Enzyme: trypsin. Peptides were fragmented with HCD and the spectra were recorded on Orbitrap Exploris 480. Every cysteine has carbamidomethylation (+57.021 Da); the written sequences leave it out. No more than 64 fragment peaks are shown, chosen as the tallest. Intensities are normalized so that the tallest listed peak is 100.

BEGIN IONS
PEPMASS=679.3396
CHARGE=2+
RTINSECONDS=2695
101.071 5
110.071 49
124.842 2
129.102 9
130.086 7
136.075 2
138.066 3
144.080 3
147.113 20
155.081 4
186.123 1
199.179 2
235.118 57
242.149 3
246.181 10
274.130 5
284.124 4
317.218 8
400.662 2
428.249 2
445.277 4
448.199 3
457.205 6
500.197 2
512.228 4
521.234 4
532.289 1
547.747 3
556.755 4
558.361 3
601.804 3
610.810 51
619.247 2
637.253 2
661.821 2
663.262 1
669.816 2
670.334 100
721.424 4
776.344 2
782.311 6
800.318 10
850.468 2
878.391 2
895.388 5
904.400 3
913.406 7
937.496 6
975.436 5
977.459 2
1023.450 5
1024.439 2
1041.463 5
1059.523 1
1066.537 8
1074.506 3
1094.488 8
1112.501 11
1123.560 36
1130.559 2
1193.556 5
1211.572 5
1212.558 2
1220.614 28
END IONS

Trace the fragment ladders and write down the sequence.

The precursor's neutral mass is 1356.665 Da, given m/z 679.3396 and charge 2+.

Reading from the C-terminal end, the y series starts at water plus a proton (19.018):
y1 147.113: +128.095 = K
y2 246.181: +99.068 = V
y3 317.218: +71.037 = A
y4 445.277: +128.059 = Q
y5 558.361: +113.084 = L/I
y6 721.424: +163.063 = Y
y7 850.468: +129.044 = E
y8 937.496: +87.028 = S
y9 1066.537: +129.041 = E
y10 1123.560: +57.023 = G
y11 1220.614: +97.054 = P
Last y ion to MH+: 137.06 = H

b series from the N-terminal end, starting value H+ (1.007):
b2 235.118: +234.111 = maybe A + Y, or F + S, or H + P; order not shown
b? 637.253: +402.135 = an unread stretch
b? 800.318: +163.065 = Y
b? 913.406: +113.088 = L/I
b? 1041.463: +128.057 = Q
b? 1112.501: +71.038 = A
b? 1211.572: +99.071 = V
What is left from the last b ion to MH+ less water: 128.09 = K

The peptide comes out as HPGESEYLQAVK, calculated mass 1356.667 Da. Telling L from I takes more than these masses.

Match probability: 99%
Fragment ions:
- y1+, 147.113
- y2+, 246.181
- y3+, 317.218
- y4+, 445.277
- y5+, 558.361
- y6+, 721.424
- y7+, 850.468
- y8+, 937.496
- y9+, 1066.537
- y10+, 1123.560
- y11+, 1220.614
- y11++, 610.810
- b2+, 235.118
- b6+, 637.253
- b7+, 800.318
- b7++, 400.662
- b8+, 913.406
- b8++, 457.205
- b9+, 1041.463
- b9++, 521.234
- b10+, 1112.501
- b10++, 556.755
- b11+, 1211.572
- y1-H2O+, 129.102
- y1-NH3+, 130.086
- y4-NH3+, 428.249
- y11-H2O++, 601.804
- b3-H2O+, 274.130
- b6-H2O+, 619.247
- b7-H2O+, 782.311
- b8-H2O+, 895.388
- b8-H2O++, 448.199
- b9-H2O+, 1023.450
- b9-NH3+, 1024.439
- b9-H2O++, 512.228
- b10-H2O+, 1094.488
- b10-H2O++, 547.747
- b11-H2O+, 1193.556
- prec-H2O++, 670.334
- int PG, 155.081
- int LQ, 242.149
- int PGE, 284.124
- int PGESE, 500.197
- int PGESEY, 663.262
- immonium Q, 101.071
- immonium H, 110.071
- immonium Y, 136.075